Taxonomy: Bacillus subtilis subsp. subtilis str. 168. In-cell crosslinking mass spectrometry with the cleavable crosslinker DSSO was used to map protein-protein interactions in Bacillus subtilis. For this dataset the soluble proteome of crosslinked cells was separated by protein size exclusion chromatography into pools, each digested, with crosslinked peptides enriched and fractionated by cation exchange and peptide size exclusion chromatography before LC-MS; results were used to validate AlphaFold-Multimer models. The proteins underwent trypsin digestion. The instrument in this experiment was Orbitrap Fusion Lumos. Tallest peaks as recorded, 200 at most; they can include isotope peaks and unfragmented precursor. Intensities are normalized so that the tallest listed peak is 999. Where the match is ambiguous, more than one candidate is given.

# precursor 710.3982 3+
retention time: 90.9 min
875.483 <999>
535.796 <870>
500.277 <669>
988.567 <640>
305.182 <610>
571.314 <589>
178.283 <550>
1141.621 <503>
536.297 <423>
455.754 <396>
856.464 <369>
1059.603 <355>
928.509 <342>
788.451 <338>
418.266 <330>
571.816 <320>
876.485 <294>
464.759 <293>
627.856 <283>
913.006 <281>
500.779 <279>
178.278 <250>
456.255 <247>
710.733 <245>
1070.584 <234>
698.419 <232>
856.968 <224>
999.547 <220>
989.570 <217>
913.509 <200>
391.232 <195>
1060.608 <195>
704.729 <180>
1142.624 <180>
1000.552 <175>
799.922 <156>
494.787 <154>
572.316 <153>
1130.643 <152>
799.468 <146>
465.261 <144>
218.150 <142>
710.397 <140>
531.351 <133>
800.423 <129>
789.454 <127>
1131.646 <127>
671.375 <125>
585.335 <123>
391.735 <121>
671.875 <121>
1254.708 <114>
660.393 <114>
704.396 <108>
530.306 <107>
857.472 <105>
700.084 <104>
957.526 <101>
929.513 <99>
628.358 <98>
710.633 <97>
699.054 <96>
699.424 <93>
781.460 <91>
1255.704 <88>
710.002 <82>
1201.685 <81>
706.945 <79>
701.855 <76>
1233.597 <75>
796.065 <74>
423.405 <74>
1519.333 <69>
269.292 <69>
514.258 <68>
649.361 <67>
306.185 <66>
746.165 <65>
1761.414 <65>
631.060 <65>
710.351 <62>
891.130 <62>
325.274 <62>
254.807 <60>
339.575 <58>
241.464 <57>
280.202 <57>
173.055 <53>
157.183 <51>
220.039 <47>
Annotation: y2 = 218.15; y3 = 305.18; y4 = 418.27; y5 = 531.35; y6 = 660.39; y7 = 788.45; y8 = 875.48; y9 = 988.57; y9^2+ = 494.79; y10 = 1059.60; y10^2+ = 530.31; y11 = 1130.64; y12 = 1201.69; b5 = 585.34; b6 = 698.42; b7 = 799.47; b8 = 928.51; b8^2+ = 464.76; b9 = 999.55; b9^2+ = 500.28; b10 = 1070.58; b10^2+ = 535.80; b11 = 1141.62; b11^2+ = 571.31; b12 = 1254.71; b12^2+ = 627.86; b13^2+ = 671.38; b15^2+ = 799.92; b16^2+ = 856.46; b17^2+ = 913.01; b7-H2O = 781.46; b7-H2O^2+ = 391.23; b8-H2O^2+ = 455.75; p-H2O^3+ = 704.40; p-NH3^3+ = 704.73; p^3+ = 710.40; y3 M+1 = 306.19; b7-H2O^2+ M+1 = 391.74; b8-H2O^2+ M+1 = 456.26; b8^2+ M+1 = 465.26; b9^2+ M+1 = 500.78; b10^2+ M+1 = 536.30; b11^2+ M+1 = 571.82; b11^2+ M+2 = 572.32; b12^2+ M+1 = 628.36; b13^2+ M+1 = 671.88; b6 M+1 = 699.42; p^3+ M+1 = 710.73; y7 M+1 = 789.45; b15^2+ M+1 = 800.42; b16^2+ M+1 = 856.97; b16^2+ M+2 = 857.47; y8 M+1 = 876.49; b17^2+ M+1 = 913.51; b8 M+1 = 929.51; y9 M+1 = 989.57; b9 M+1 = 1000.55; y10 M+1 = 1060.61; y11 M+1 = 1131.65; b11 M+1 = 1142.62; b12 M+1 = 1255.70
Hits:
1. RTDVLLTEAAALSQEILSAK (99%)
Explained intensity: 85%
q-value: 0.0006
Source protein: Nuclease SbcCD subunit C (sbcC, O06714)
Species: Bacillus subtilis
Neutral mass: 2128.173 Da
Stretches of unproven order: R1-L5, A19-K20